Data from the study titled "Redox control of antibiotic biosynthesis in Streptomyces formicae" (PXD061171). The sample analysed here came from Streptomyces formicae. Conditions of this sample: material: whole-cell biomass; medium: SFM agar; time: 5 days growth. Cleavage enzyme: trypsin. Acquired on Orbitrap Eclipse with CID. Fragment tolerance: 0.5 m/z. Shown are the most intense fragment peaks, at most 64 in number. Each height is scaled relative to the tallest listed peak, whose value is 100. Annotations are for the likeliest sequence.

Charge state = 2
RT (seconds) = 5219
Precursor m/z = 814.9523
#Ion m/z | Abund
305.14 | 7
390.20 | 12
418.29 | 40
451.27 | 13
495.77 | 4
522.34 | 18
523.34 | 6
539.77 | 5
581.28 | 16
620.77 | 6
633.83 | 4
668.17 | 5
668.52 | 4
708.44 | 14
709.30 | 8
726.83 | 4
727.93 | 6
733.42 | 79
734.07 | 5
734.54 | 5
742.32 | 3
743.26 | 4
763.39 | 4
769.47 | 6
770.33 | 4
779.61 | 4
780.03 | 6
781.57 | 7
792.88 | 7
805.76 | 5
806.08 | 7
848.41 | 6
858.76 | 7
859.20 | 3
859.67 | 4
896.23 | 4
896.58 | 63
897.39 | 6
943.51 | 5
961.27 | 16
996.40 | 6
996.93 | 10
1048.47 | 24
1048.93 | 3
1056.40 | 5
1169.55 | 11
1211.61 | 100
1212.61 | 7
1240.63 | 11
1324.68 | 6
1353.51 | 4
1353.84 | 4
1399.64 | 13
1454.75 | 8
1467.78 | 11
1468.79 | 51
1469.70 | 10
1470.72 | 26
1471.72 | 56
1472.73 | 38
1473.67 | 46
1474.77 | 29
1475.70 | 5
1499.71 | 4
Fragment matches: 733.42 = y6, 848.41 = y7, 1048.47 = y9, 1211.61 = y10, 418.29 = b1, 581.28 = b2, 781.57 = b4, 896.58 = b5, 1056.40 = b6, 1169.55 = b7, 1240.63 = b8, 1353.84 = b9, 1454.75 = b10, 943.51 = y8-H2O, 763.39 = b4-H2O, 390.20 = a1, 806.08 = prec-H2O 2+, 897.39 = b5 iso1
Potential peptides: {"(+304.21)-IYSLDC(+57.02)LALTR": "firm"}
Modifications: a TMTpro tag on the N-terminus and carbamidomethylation on C6 | Precursor error: -1.7 ppm | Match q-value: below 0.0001 | Protein: Phosphoribosylformylglycinamidine cyclo-ligase (purM, A0A291QBQ2) | Residues: 234-244 | Protein's organism: Streptomyces formicae | Neutral mass: 1627.890 Da | Order not fixed by the main ion series: S3-L4